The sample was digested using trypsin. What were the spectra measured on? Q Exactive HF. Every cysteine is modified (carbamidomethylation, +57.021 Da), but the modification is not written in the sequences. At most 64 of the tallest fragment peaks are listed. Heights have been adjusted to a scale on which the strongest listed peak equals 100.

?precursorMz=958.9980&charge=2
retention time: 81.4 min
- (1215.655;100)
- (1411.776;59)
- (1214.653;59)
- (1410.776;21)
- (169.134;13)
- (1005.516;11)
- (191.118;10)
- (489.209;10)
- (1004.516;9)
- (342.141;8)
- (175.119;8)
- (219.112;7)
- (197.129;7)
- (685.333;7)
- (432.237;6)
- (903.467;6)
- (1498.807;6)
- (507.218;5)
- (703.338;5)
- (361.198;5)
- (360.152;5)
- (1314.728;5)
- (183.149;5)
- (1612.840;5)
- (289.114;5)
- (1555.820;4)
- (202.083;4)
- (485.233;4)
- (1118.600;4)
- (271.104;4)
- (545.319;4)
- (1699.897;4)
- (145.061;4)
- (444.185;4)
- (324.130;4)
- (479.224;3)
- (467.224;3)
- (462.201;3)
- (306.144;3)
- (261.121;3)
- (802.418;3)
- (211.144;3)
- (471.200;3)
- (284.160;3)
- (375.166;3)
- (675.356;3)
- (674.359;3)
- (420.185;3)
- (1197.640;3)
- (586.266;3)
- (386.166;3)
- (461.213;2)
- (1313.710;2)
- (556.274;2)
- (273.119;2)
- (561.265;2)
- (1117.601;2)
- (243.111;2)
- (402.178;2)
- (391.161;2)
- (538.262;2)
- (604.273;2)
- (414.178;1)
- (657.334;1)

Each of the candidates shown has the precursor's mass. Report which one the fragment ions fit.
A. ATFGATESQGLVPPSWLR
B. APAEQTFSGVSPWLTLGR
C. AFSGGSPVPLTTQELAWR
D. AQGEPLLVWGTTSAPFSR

Result: C, AFSGGSPVPLTTQELAWR.

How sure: 0.99
Ion assignments: 175.119 is y(1); 191.118 is a(2); 202.083 is int(SGG); 219.112 is b(2); 284.160 is int(SPV); 289.114 is int(SGGS); 306.144 is b(3); 361.198 is y(2); 402.178 is b(5)-18; 420.185 is b(5); 432.237 is y(3); 479.224 is a(6); 489.209 is b(6)-18; 507.218 is b(6); 545.319 is y(4); 586.266 is b(7)-18; 604.273 is b(7); 657.334 is y(5)-17; 674.359 is y(5); 685.333 is b(8)-18; 703.338 is b(8); 802.418 is y(6); 903.467 is y(7); 1004.516 is y(8); 1005.516 is y(8) 13C; 1117.601 is y(9); 1214.653 is y(10); 1313.710 is y(11); 1410.776 is y(12)